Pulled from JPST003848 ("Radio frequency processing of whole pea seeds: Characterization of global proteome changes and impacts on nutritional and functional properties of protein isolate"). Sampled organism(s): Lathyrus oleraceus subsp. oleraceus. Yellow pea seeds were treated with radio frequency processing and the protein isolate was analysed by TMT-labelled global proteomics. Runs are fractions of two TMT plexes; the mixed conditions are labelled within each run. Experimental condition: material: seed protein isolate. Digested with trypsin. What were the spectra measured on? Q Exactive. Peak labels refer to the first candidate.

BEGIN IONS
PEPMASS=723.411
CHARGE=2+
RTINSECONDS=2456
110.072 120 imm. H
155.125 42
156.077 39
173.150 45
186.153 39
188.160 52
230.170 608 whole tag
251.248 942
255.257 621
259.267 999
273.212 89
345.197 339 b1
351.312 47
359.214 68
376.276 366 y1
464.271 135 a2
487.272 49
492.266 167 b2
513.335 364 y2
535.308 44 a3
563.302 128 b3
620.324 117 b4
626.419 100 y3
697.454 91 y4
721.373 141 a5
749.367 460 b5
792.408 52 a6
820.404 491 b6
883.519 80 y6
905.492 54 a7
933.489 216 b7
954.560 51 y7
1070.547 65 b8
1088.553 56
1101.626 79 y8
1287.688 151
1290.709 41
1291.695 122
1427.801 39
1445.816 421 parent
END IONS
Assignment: [TMT6plex]-DFAGEALHK[TMT6plex], 99%
PTMs: a TMT 6/10/11-plex tag on the N-terminus and a TMT 6/10/11-plex tag on K9 | Bond coverage: 8 of 8